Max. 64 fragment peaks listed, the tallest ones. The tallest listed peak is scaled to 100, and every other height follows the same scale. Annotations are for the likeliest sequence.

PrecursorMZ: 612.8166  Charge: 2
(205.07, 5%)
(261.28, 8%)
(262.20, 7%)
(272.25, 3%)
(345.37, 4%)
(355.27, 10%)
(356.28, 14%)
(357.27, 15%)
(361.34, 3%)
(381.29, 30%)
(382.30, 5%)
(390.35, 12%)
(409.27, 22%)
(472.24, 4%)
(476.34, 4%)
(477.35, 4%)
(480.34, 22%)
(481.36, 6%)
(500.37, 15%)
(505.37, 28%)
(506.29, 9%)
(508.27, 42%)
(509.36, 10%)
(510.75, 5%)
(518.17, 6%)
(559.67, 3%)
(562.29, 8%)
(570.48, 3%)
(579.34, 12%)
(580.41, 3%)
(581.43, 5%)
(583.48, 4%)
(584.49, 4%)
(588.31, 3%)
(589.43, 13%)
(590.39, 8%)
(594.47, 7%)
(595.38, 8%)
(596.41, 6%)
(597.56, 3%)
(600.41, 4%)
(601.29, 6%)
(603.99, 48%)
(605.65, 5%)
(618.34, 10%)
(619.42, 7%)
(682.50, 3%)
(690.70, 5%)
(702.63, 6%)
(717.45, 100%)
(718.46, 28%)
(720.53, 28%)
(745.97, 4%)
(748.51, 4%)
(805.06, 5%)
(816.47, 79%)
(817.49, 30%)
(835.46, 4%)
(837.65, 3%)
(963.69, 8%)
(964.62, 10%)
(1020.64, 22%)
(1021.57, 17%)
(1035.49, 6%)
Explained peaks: 261.28 y3+ +GGK; 390.35 y4+ +E; 505.37 y5+ +D; 618.34 y6+ +L; 717.45 y7+ +V; 816.47 y8+ +V; 963.69 y9+ +F; 1020.64 y10+ +G; 584.49 y11++ +F; 205.07 b2+ +GF; 262.20 b3+ +G; 409.27 b4+ +F; 508.27 b5+ +V; 720.53 b7+ +VL; 835.46 b8+ +D; 964.62 b9+ +E; 600.41 y6-H2O+; 601.29 y6-NH3+; 589.43 b6-H2O+; 381.29 a4+; 480.34 a5+; 603.99 precursor-H2O++; 506.29 y5+ 13C; 509.36 b5+ 13C; 718.46 y7+ 13C; 817.49 y8+ 13C
Best hit: GFGFVVLDEGGK
Conf.: 99%
Mods: none | Precursor error: +0.0 ppm | Cleavages seen: 9 of 11 | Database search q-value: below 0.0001 | Precursor neutral mass: 1223.619 Da | Residues the ladder does not order: G10-K12

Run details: Species listed for the study: Bathymodiolus thermophilus and Bathymodiolus azoricus. The sample: material: gill tissue. The sample was digested using trypsin. Expect fragment mass errors of up to 0.5 m/z.